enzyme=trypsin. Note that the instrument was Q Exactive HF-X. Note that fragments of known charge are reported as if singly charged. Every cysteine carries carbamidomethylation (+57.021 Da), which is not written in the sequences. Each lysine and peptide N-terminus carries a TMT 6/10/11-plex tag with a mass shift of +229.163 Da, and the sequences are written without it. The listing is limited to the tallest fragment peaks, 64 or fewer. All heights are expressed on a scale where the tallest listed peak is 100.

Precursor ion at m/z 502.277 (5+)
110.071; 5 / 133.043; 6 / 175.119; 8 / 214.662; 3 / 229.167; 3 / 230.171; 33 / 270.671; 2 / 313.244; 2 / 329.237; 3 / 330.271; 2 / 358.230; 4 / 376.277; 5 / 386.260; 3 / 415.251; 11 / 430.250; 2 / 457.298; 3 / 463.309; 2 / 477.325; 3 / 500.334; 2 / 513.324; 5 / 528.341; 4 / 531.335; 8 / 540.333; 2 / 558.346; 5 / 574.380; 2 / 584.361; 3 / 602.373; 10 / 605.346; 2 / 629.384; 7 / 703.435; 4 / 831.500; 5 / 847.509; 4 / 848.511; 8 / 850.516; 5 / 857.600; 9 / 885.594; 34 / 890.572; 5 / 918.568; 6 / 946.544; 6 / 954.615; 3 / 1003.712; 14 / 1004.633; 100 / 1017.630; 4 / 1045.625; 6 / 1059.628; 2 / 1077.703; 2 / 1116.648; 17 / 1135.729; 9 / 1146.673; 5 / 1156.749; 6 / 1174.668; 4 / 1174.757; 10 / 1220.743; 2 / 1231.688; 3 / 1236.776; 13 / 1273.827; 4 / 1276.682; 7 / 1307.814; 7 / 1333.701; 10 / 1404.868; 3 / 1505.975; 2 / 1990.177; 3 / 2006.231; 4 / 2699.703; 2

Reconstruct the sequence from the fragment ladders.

A neutral mass of 2506.349 Da follows from the precursor at m/z 502.277 with charge 5+.

The y ions, taken from the C-terminus, build up from water plus a proton (19.018):
y1 175.119: +156.101 = R
y 946.544: +771.425 = residues not identified by this step
y 1059.628: +113.084 = L/I
y 1116.648: +57.020 = G
y 1276.682: +160.034 = C(+57.02)
y 1333.701: +57.019 = G
Last y -> MH+ (whole peptide): 1173.65 = residues not identified by this step

b fragments, read from the N-terminus, starting with one proton (1.007):
b1 358.230: +357.223 = Q with the terminal +229.16
b2 415.251: +57.021 = G
b3 528.341: +113.090 = L/I
b4 885.594: +357.253 = K(+229.16)
b5 1045.625: +160.031 = C(+57.02)
b6 1174.668: +129.043 = E
b7 1231.688: +57.020 = G

That gives QGLKCEGCGL[771.425 Da]R; these steps do not settle the rest. Any L could be I.

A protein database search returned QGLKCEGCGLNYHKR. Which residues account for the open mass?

- NYHK[+229.1629]: calculated 771.423, observed 771.425
Peptide mass: 2506.351 Da (calculated).

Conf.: 99%
Matched peaks:
b4	885.59
intact tag	230.17
y7	1116.65
b2	415.25
y9	1333.70
a4	857.60
y1	175.12
y8	1276.68
b5	1045.63
y5	946.54
imm(C(cam))	133.04
imm(H)	110.07
a6	1146.67
b3	528.34
b1	358.23
b6	1174.67
a5	1017.63
b7	1231.69
y6	1059.63